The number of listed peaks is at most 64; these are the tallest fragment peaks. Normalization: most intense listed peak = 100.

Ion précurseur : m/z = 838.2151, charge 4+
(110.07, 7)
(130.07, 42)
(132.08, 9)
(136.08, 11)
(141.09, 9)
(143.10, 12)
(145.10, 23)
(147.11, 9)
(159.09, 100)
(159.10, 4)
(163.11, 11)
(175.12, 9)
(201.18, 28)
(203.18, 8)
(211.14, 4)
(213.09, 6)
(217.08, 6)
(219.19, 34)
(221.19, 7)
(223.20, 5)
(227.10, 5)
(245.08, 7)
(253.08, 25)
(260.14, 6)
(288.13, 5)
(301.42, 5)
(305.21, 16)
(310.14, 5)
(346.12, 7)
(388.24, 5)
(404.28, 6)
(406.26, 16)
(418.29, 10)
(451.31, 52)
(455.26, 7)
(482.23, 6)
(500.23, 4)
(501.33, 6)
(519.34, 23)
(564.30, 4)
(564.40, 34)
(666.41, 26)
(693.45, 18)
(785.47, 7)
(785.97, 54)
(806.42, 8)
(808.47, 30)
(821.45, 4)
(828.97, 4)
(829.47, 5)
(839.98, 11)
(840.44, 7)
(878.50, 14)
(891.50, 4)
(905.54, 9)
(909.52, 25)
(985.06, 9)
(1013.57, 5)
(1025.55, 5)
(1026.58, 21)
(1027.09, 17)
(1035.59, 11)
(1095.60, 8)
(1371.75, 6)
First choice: (itraq8)-TIFPDFLK(itraq8)PETATWWTNELK(itraq8) (near certain)
Calculated mass: 3348.8526 Da; Error: -6.4 ppm; Explained intensity: 51%; Backbone bonds with an ion: 11 of 19; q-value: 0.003; Neutral mass: 3348.831 Da
Fragment annotation: y1 at 451.31, y2 at 564.40, y3 at 693.45, b1 at 406.26, b2 at 519.34, b3 at 666.41, b5 at 878.50, b6 at 1025.55, b8²⁺ at 785.97, b12²⁺ at 985.06, b13²⁺ at 1035.59, y5-NH3 at 891.50, b2-H2O at 501.33, b13-H2O²⁺ at 1026.58, b13-NH3²⁺ at 1027.09, internal PD at 213.09, internal PE at 227.10, internal TW-CO at 260.14, internal TW at 288.13, internal PETAT at 500.23, internal PDFLK(itraq8) at 905.54, immonium W at 159.09, cleaved tag at 305.21

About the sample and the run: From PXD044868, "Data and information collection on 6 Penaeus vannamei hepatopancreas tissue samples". Sampled organism(s): Penaeus vannamei. Sample details: material: hepatopancreas; treatment: white spot syndrome virus infection; time: 12 h post infection. The proteins were cleaved with trypsin. Acquisition instrument: Q Exactive HF.